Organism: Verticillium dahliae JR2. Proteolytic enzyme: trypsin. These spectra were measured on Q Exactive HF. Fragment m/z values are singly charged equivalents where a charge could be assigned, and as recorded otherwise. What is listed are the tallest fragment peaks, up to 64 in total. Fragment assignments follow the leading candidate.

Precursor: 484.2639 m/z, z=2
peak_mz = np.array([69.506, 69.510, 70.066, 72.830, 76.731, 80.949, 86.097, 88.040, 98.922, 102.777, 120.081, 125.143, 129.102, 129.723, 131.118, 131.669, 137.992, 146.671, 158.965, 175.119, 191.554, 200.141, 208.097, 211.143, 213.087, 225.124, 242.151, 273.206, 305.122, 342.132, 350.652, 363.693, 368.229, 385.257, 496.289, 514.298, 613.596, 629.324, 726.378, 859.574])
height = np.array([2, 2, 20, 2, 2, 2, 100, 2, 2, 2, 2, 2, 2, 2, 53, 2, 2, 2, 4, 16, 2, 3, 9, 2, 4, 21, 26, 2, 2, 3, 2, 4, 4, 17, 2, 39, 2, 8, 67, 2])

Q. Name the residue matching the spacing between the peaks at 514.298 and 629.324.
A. The gap comes to 115.026. The residue that fits is aspartate (D), residue mass 115.027.

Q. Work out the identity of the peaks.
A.
70.066	imm(P)
86.097	imm(L/I)
88.040	imm(D)
175.119	y1
211.143	PI internal
213.087	PD internal
225.124	b2-NH3
242.151	b2
342.132	PDE internal
363.693	y6++
368.229	y3-NH3
385.257	y3
496.289	y4-H2O
514.298	y4
629.324	y5
726.378	y6

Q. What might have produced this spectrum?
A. LQPDEPIR [99%]

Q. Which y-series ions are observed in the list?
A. y1, y3, y4, y5 and y6.

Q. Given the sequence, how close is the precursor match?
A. From the calculated m/z, 484.2640, an error of -0.2 ppm follows.

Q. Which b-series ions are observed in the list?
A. b2.

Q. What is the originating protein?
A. Septin-type G domain-containing protein (VDGE_07169, A0A444SAZ5), residues 67 to 74 (not unique: other genes encoding it, 1).